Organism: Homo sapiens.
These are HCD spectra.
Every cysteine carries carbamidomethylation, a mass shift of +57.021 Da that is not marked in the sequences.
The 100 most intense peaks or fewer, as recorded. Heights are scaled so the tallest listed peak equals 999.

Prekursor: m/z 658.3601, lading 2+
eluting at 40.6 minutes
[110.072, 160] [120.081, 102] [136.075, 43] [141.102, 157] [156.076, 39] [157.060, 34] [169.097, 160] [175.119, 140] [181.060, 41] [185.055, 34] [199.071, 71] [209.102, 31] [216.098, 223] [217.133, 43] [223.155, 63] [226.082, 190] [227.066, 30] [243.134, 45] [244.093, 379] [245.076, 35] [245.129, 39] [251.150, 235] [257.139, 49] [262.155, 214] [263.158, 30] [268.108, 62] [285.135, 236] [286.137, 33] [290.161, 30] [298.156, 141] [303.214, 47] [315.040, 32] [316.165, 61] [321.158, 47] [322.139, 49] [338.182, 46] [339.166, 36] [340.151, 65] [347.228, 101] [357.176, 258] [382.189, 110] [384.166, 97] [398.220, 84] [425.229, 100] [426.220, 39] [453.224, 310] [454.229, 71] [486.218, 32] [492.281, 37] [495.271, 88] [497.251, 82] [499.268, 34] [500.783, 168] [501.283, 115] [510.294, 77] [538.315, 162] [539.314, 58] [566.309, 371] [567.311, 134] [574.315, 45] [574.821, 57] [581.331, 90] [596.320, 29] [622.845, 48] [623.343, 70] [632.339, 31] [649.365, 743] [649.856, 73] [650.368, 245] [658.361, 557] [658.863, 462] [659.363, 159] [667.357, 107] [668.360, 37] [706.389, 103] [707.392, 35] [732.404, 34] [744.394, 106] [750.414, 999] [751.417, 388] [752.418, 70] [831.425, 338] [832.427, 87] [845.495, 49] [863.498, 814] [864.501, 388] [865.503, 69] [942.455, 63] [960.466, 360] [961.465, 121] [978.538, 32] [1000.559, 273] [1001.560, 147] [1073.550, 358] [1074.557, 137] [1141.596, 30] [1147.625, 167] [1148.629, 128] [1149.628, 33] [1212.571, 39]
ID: APFHLTPTLYR
P(correct): 99%
Close rivals: n/a
Calculated monoisotopic mass: 1314.7085 Da
Error: -2.1 ppm
Source protein: Protocadherin-12 (PCDH12, Q9NPG4)
Species: Homo sapiens
Stretches of unproven order: P7-L9
Interpreted peaks:
175.119,y1
338.182,y2
649.365,y5
750.414,y6
863.498,y7
1000.559,y8
500.783,y8^2+
1147.625,y9
574.315,y9^2+
622.845,y10^2+
169.097,b2
316.165,b3
453.224,b4
566.309,b5
667.357,b6
978.538,b9
1141.596,b10
321.158,y2-17
632.339,y5-17
732.404,y6-18
845.495,y7-18
298.156,b3-18
141.102,a2
425.229,a4
538.315,a5
658.361,p^2+
217.133,int PF-28
223.155,int HL-28
245.129,int PF
251.150,int HL
257.139,int FH-28
285.135,int FH
382.189,int PFH
398.220,int FHL
495.271,int PFHL
499.268,int FHLT
596.320,int PFHLT
110.072,immonium H
120.081,immonium F
136.075,immonium Y
286.137,int FH isotope
454.229,b4 isotope
501.283,y8^2+ isotope
539.314,a5 isotope
567.311,b5 isotope
574.821,y9^2+ isotope
623.343,y10^2+ isotope
650.368,y5 isotope
658.863,p^2+ isotope
659.363,p^2+ 2nd isotope
668.360,b6 isotope
751.417,y6 isotope
752.418,y6 2nd isotope
864.501,y7 isotope
865.503,y7 2nd isotope
1001.560,y8 isotope
1148.629,y9 isotope
1149.628,y9 2nd isotope